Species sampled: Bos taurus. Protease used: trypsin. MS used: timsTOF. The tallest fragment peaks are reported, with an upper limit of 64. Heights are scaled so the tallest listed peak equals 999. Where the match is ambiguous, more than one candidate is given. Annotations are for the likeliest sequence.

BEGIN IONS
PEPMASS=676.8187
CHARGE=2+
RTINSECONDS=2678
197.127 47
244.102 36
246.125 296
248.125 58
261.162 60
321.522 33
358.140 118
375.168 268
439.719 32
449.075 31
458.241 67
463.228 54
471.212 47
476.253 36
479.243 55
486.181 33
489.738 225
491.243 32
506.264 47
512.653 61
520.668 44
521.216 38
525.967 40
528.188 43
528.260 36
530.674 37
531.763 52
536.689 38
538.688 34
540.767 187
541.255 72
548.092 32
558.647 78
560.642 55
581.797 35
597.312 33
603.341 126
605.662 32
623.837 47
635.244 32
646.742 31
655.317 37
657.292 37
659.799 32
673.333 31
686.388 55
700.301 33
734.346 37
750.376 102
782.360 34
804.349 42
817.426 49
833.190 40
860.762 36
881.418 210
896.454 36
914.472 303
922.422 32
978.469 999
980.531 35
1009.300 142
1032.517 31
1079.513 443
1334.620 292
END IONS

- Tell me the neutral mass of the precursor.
  1351.623 Da, found by subtracting 1.00728 from the m/z and multiplying the difference by 2.

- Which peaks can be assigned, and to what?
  {"603.34": "y5", "750.38": "y6 +M[Oxidation]", "881.42": "y7 +M", "978.47": "y8 +P", "489.74": "y8²⁺", "1079.51": "y9 +T", "375.17": "b3 +C[Carbamidomethyl]LT", "914.47": "y8-CH4SO", "246.13": "a2"}

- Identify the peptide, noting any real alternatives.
  - C[Carbamidomethyl]LTPMM[Oxidation]SEVIR (very likely)